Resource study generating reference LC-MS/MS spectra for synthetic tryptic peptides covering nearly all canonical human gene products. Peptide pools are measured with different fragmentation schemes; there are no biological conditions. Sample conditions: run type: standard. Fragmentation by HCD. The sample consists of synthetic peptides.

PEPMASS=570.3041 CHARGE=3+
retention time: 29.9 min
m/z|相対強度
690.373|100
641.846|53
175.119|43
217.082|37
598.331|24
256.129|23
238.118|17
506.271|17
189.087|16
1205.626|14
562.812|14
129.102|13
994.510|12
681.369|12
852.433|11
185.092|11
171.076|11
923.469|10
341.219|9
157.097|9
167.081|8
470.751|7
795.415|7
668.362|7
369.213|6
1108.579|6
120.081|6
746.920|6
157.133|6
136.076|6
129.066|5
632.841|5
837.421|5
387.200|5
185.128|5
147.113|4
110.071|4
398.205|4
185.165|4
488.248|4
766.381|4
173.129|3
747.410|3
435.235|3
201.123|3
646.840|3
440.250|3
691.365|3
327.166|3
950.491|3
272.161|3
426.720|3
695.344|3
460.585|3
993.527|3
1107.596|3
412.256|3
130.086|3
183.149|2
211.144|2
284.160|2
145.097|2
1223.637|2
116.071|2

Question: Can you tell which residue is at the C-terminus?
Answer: R, that is, arginine.

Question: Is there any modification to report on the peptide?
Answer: Modifications to report: none.

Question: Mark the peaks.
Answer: [(129.066, "int(AG)"), (157.097, "int(PS-CO)"), (157.133, "int(AI-CO)"), (167.081, "int(PS-H2O)"), (175.119, "y1"), (183.149, "int(IP-CO)"), (185.092, "int(PS)"), (185.128, "int(AI)"), (189.087, "a2"), (211.144, "int(IP)"), (217.082, "b2"), (238.118, "int(PSA-H2O)"), (256.129, "int(PSA)"), (272.161, "int(SAI)"), (369.213, "int(IPSA)"), (387.200, "y3"), (398.205, "y7-NH3++"), (426.720, "y8-NH3++"), (435.235, "y8++"), (440.250, "int(PSAIA)"), (460.585, "y14+++"), (470.751, "y9++"), (488.248, "y4"), (506.271, "y10++"), (562.812, "y11++"), (598.331, "y12++"), (632.841, "y13-H2O++"), (641.846, "y13++"), (681.369, "y14-H2O++"), (690.373, "y14++"), (746.920, "y15++"), (795.415, "y7-NH3"), (852.433, "y8-NH3"), (923.469, "y9-NH3"), (993.527, "y10-H2O"), (1107.596, "y11-NH3")]

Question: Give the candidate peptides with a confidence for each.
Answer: TDIPSAIAAGPARTPDR [0.99]